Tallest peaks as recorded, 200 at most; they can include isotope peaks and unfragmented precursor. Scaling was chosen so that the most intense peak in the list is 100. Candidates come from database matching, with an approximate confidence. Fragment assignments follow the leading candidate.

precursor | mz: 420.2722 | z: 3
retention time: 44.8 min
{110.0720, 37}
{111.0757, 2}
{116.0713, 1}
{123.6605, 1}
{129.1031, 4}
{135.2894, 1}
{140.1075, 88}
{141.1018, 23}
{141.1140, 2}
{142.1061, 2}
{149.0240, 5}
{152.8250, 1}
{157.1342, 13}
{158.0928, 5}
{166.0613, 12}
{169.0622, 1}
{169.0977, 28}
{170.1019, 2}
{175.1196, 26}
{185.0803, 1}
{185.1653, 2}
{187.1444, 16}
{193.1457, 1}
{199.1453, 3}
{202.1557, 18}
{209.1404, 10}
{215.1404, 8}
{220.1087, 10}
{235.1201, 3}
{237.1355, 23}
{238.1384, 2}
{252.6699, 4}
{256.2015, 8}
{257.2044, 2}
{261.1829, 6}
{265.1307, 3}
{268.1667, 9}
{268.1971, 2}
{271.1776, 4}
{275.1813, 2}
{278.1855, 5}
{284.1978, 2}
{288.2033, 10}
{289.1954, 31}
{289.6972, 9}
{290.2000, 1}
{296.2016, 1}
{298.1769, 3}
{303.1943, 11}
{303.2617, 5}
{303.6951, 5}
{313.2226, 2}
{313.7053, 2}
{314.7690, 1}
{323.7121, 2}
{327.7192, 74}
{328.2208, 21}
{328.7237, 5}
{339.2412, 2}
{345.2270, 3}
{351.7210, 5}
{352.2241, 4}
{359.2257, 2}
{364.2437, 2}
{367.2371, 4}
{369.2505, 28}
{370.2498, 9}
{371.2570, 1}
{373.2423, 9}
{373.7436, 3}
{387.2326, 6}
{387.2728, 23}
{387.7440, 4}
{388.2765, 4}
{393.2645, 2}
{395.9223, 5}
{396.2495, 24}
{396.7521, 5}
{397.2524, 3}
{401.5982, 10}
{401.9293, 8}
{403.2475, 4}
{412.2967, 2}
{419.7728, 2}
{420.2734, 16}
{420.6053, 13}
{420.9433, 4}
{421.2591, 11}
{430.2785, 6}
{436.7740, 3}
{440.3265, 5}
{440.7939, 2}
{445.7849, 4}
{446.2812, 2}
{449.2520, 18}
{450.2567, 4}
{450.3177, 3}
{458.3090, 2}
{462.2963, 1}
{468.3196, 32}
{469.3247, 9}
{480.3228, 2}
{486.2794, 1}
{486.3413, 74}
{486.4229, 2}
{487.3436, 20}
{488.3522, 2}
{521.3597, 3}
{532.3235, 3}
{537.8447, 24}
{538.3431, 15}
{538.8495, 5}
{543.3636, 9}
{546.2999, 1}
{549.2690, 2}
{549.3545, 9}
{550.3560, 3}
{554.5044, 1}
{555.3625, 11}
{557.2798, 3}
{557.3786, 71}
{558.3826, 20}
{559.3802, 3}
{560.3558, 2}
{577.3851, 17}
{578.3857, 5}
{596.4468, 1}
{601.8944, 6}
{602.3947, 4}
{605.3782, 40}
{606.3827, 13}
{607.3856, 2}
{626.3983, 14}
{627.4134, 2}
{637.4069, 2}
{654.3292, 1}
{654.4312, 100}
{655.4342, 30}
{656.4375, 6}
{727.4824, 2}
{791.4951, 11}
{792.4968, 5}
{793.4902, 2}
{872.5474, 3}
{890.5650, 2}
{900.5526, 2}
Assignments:
110.0720	Imm-H
111.0757	Imm-H+i
141.1018	PA-CO internal
142.1061	PA-CO internal+i
157.1342	a1
158.0928	y1-NH3
169.0977	PA internal
170.1019	PA internal+i
175.1196	y1
199.1453	VV internal
209.1404	VH-CO internal
235.1201	HP internal
237.1355	VH internal
238.1384	VH internal+i
256.2015	K[Propionyl]V-CO internal
257.2044	K[Propionyl]V-CO internal+i
268.1667	PAV internal
271.1776	y2-NH3
284.1978	K[Propionyl]V internal
288.2033	y2
303.1943	b4²⁺
303.6951	b4²⁺+i
327.7192	y6²⁺
328.2208	y6²⁺+i
328.7237	y6²⁺+2i
351.7210	b5²⁺
352.2241	b5²⁺+i
367.2371	PAVV internal
369.2505	b2
387.2728	y3
388.2765	y3+i
396.2495	y7²⁺
396.7521	y7²⁺+i
397.2524	y7²⁺+2i
420.2734	p³⁺
420.6053	p³⁺+i
420.9433	p³⁺+2i
421.2591	K[Propionyl]VH internal
436.7740	b7²⁺
440.3265	a3
445.7849	y8²⁺
468.3196	b3
469.3247	b3+i
480.3228	PAVVI internal
486.3413	y4
487.3436	y4+i
537.8447	y9²⁺
538.3431	y9²⁺+i
538.8495	y9²⁺+2i
557.3786	y5
558.3826	y5+i
577.3851	a4
578.3857	a4+i
605.3782	b4
606.3827	b4+i
607.3856	b4+2i
637.4069	y6-NH3
654.4312	y6
655.4342	y6+i
656.4375	y6+2i
791.4951	y7
792.4968	y7+i
872.5474	b7
890.5650	y8
Best hit: K[Propionyl]K[Propionyl]VHPAVVIR, possible; or [Propionyl]-KK[Propionyl]VHPAVVIR, unlikely
Localization is not certain.
Precursor neutral mass: 1257.795 Da

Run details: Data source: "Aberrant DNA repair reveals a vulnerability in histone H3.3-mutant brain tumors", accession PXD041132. The origin of the sample is Homo sapiens. The sample: strain: U2OS; material: cells (histone gel bands from total extract). Proteolysis was carried out with trypsin. Run on Q Exactive HF, fragmented with HCD.